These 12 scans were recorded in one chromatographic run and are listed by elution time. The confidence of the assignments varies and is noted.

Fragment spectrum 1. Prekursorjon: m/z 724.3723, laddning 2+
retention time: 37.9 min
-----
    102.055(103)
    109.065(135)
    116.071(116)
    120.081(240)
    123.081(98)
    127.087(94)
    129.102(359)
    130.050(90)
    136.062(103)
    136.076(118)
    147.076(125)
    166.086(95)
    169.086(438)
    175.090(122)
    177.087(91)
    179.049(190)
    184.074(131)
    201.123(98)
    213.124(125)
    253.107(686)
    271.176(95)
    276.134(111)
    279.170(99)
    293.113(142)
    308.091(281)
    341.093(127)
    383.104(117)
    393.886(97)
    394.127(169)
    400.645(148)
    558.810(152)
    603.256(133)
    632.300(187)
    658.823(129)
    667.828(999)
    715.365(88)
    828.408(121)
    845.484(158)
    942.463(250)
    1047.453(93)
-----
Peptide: AMERDGSSGGVIRL
ID confidence: 90%
Alternative assignments: none
Explained peaks: {"845.484": "y9", "558.810": "y11++", "603.256": "b5", "1047.453": "b11", "658.823": "b13++", "271.176": "y2-NH3", "175.090": "a2", "715.365": "precursor-H2O++", "102.055": "immonium E"}

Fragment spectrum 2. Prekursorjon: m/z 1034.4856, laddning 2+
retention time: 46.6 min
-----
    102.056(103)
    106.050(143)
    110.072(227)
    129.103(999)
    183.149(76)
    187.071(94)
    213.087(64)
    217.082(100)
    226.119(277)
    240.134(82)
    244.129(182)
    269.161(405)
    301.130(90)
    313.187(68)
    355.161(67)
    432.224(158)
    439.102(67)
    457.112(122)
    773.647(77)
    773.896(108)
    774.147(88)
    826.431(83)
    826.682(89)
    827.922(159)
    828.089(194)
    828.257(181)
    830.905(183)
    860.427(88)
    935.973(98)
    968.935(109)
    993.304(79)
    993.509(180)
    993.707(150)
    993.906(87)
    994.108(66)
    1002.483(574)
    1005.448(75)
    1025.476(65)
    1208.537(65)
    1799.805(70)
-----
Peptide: GYRM[+15.9949]VVNEGADGGQSVYHI
ID confidence: 60%
Alternative assignments: other (40%)
Explained peaks: {"269.161": "y2", "432.224": "y3", "860.427": "y8", "1208.537": "b11", "1799.805": "b17", "968.935": "b18++", "1005.448": "b9-NH3", "1002.483": "precursor-CH4SO++", "1025.476": "precursor-H2O++", "313.187": "VVN internal", "102.056": "immonium E", "110.072": "immonium H"}

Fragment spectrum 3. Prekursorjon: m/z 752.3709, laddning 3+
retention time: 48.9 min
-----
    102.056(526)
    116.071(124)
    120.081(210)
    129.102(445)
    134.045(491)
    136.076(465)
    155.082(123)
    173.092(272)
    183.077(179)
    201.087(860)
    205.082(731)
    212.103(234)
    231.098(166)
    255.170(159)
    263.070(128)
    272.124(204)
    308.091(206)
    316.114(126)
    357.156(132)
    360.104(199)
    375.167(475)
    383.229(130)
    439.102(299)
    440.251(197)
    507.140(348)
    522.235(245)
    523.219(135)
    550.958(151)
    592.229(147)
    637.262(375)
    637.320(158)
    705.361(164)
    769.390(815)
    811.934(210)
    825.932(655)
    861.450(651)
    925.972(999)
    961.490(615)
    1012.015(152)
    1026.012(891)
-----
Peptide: NRELSAERPLNEQIAEAEAD
ID confidence: 90%
Alternative assignments: none
Explained peaks: {"134.045": "y1", "205.082": "y2", "705.361": "b12++", "769.390": "b13++", "825.932": "b14++", "861.450": "b15++", "925.972": "b16++", "961.490": "b17++", "1026.012": "b18++", "316.114": "y3-H2O", "173.092": "AE-CO internal", "183.077": "AE-H2O internal", "201.087": "AE internal", "272.124": "AEA internal", "102.056": "immonium E"}

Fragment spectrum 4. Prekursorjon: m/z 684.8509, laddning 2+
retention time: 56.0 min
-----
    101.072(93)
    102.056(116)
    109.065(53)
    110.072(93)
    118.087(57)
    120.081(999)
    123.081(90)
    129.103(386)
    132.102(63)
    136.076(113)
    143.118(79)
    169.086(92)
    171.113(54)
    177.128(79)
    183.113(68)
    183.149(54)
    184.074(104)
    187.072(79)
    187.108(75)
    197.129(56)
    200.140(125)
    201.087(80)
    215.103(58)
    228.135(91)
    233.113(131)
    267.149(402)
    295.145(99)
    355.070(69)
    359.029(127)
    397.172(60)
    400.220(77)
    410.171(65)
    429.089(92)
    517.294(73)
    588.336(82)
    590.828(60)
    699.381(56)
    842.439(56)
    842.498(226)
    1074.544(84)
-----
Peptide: FFDSANVKQVDV
ID confidence: 90%
Alternative assignments: none
Explained peaks: {"118.087": "y1", "233.113": "y2", "588.336": "y5", "1074.544": "y10", "295.145": "b2", "410.171": "b3", "215.103": "y2-H2O", "267.149": "a2", "200.140": "QV-CO internal", "228.135": "QV internal", "101.072": "immonium Q", "120.081": "immonium F"}

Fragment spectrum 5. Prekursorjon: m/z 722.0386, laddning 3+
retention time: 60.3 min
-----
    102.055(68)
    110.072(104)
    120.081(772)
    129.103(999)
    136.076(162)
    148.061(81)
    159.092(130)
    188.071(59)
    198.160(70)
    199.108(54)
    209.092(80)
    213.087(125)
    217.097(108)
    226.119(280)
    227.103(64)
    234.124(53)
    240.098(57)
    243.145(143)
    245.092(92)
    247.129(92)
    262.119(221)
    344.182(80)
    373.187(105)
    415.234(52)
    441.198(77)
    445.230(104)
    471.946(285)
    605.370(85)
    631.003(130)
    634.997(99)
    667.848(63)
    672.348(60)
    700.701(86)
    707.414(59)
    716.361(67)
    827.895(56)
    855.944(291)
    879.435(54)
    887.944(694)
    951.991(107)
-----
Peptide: FNKPDIDAWELRKGM[+15.9949]NTL
ID confidence: 60%
Alternative assignments: other (40%)
Explained peaks: {"667.848": "y11++", "887.944": "y15++", "951.991": "y16++", "634.997": "y16+++", "262.119": "b2", "855.944": "y15-CH4SO++", "879.435": "y15-NH3++", "245.092": "b2-NH3", "373.187": "b3-NH3", "234.124": "a2", "700.701": "precursor-CH4SO+++", "716.361": "precursor-NH3+++", "441.198": "PDID internal", "102.055": "immonium E", "120.081": "immonium F", "159.092": "immonium W"}

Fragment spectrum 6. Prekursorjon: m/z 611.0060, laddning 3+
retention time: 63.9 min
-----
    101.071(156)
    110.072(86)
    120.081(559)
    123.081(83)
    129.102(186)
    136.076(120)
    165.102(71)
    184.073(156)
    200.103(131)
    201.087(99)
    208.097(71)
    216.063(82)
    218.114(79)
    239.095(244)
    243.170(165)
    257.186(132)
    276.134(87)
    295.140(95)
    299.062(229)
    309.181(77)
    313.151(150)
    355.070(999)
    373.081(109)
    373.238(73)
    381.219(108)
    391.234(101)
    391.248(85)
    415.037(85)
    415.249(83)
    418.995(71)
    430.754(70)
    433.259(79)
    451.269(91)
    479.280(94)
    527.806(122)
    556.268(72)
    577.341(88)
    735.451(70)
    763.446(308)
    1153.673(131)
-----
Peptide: TSTPPPPVPPPPPPPATAL
ID confidence: 60%
Alternative assignments: other (40%)
Explained peaks: {"763.446": "y8", "1153.673": "y12"}

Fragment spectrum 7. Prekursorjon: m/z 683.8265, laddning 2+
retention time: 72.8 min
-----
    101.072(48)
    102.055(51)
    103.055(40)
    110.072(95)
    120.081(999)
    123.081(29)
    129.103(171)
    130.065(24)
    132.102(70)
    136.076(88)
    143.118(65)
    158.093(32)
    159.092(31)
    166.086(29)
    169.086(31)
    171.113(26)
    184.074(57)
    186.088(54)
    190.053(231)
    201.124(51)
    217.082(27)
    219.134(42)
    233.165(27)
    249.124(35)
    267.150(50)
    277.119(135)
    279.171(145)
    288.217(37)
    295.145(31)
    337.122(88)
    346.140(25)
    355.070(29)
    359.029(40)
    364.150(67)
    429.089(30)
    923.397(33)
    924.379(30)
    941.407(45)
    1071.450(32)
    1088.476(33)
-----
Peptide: NAGPNTNGSQFFI
ID confidence: 90%
Alternative assignments: none
Explained peaks: {"132.102": "y1", "279.171": "y2", "186.088": "b2", "941.407": "b10", "1088.476": "b11", "923.397": "b10-H2O", "924.379": "b10-NH3", "1071.450": "b11-NH3", "158.093": "a2", "267.150": "FF-CO internal", "295.145": "FF internal", "101.072": "immonium Q", "120.081": "immonium F"}

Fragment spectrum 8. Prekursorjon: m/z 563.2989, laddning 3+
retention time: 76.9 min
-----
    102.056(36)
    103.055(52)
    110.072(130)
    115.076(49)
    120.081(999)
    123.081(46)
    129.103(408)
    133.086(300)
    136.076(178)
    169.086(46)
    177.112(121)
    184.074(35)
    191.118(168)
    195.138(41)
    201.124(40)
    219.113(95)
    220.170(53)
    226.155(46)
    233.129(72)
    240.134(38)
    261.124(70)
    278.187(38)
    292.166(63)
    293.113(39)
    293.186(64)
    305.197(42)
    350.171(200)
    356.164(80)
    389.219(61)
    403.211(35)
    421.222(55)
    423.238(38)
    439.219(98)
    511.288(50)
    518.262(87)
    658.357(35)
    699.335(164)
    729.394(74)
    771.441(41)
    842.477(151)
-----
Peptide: AFLGPKDLFPYKEY
ID confidence: 90%
Alternative assignments: none
Explained peaks: {"439.219": "y3", "699.335": "y5", "350.171": "y5++", "219.113": "b2", "389.219": "b4", "729.394": "b7", "842.477": "b8", "293.113": "y2-H2O", "191.118": "a2", "226.155": "PK internal", "233.129": "PY-CO internal", "261.124": "PY internal", "292.166": "YK internal", "518.262": "PYKE internal", "102.056": "immonium E", "120.081": "immonium F", "136.076": "immonium Y"}

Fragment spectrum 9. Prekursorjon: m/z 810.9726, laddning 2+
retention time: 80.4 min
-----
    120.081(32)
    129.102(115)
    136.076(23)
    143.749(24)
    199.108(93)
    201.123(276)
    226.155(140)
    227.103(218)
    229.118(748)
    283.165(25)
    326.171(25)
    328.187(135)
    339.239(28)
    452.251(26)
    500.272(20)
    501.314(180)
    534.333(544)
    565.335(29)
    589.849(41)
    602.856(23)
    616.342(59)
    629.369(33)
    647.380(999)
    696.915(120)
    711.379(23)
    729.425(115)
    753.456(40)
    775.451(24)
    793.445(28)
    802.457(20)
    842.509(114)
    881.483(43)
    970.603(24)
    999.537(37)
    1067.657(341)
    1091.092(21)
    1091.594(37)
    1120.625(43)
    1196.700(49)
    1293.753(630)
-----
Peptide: DLVPEPKIIDAALRA
ID confidence: 99%
Alternative assignments: none
Explained peaks: {"501.314": "y5", "616.342": "y6", "729.425": "y7", "842.509": "y8", "970.603": "y9", "1067.657": "y10", "534.333": "y10++", "1196.700": "y11", "1293.753": "y12", "647.380": "y12++", "696.915": "y13++", "753.456": "y14++", "229.118": "b2", "328.187": "b3", "1120.625": "b10", "589.849": "y11-H2O++", "201.123": "a2", "802.457": "precursor-NH3++", "199.108": "PE-CO internal", "226.155": "PK internal", "227.103": "PE internal", "326.171": "VPE internal", "339.239": "PKI internal", "452.251": "PEPK internal", "565.335": "PEPKI internal"}

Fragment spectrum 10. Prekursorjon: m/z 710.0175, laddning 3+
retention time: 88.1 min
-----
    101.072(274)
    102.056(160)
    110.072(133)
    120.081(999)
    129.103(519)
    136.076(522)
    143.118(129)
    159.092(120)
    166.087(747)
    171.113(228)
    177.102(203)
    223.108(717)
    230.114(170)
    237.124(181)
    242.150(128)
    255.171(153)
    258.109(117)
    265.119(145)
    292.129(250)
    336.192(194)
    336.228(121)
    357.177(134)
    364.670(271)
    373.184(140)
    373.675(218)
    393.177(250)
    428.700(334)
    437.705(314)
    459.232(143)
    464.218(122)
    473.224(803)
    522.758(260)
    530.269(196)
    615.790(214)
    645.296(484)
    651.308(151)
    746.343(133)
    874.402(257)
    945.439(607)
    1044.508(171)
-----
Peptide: RSGSAADTQAVADAVTYQLGF
ID confidence: 99%
Alternative assignments: none
Explained peaks: {"166.087": "y1", "223.108": "y2", "336.192": "y3", "459.232": "b5", "530.269": "b6", "645.296": "b7", "746.343": "b8", "373.675": "b8++", "874.402": "b9", "437.705": "b9++", "945.439": "b10", "473.224": "b10++", "1044.508": "b11", "522.758": "b11++", "615.790": "b13++", "651.308": "b14++", "364.670": "b8-H2O++", "428.700": "b9-H2O++", "464.218": "b10-H2O++", "143.118": "AV-CO internal", "171.113": "AV internal", "230.114": "TQ internal", "237.124": "TY-CO internal", "242.150": "QL internal", "258.109": "AAD internal", "265.119": "TY internal", "292.129": "YQ internal", "357.177": "AVAD internal", "393.177": "TYQ internal", "101.072": "immonium Q", "120.081": "immonium F", "136.076": "immonium Y"}

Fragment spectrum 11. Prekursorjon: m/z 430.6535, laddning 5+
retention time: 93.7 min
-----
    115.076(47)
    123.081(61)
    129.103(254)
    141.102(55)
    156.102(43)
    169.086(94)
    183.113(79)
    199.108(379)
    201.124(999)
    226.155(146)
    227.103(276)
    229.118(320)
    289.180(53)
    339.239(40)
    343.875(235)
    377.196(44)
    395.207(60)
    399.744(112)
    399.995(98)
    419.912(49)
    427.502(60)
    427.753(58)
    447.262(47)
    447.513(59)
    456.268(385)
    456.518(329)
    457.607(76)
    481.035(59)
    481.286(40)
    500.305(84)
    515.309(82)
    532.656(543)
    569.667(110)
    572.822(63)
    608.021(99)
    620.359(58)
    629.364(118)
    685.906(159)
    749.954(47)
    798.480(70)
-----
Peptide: DLVPEPKIIDAALRACRRL
ID confidence: 90%
Alternative assignments: none
Explained peaks: {"515.309": "y9++", "343.875": "y9+++", "572.822": "y10++", "629.364": "y11++", "419.912": "y11+++", "685.906": "y12++", "457.607": "y12+++", "749.954": "y13++", "500.305": "y13+++", "798.480": "y14++", "532.656": "y14+++", "608.021": "y16+++", "229.118": "b2", "620.359": "y11-H2O++", "201.124": "a2", "199.108": "PE-CO internal", "226.155": "PK internal", "227.103": "PE internal", "339.239": "PKI internal"}

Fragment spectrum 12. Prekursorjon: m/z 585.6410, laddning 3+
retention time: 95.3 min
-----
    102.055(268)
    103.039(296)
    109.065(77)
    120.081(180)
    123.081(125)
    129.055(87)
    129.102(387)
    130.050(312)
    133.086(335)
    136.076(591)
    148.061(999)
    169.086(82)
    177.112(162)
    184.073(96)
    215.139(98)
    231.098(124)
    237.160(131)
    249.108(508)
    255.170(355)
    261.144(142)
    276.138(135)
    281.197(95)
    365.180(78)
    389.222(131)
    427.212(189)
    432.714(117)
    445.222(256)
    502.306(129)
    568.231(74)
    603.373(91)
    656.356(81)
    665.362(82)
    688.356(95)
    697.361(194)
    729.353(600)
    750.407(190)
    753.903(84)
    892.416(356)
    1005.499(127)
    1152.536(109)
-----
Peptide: AGRDLTDYLM[+15.9949]KILTE
ID confidence: 99%
Alternative assignments: none
Explained peaks: {"148.061": "y1", "249.108": "y2", "603.373": "y5", "750.407": "y6", "729.353": "b7", "365.180": "b7++", "892.416": "b8", "1005.499": "b9", "1152.536": "b10", "697.361": "b12++", "753.903": "b13++", "130.050": "y1-H2O", "231.098": "y2-H2O", "688.356": "b12-H2O++", "215.139": "LT internal", "276.138": "M[+15.9949]K internal", "389.222": "LM[+15.9949]K internal", "502.306": "LM[+15.9949]KI internal", "102.055": "immonium E", "136.076": "immonium Y"}

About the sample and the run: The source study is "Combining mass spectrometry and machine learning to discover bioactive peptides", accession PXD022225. The material is from Mus musculus. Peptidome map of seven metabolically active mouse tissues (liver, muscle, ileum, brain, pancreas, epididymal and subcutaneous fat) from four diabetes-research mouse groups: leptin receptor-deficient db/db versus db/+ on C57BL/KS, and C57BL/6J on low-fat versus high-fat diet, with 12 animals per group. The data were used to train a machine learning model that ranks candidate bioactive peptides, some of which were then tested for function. Sample conditions: material: brain; strain: C57BL/KS; genotype: Lepr db/+; health: lean control; time: age 15 weeks. Was there a digestion step? No, the peptides were measured without protease treatment. The method of fragmentation was HCD.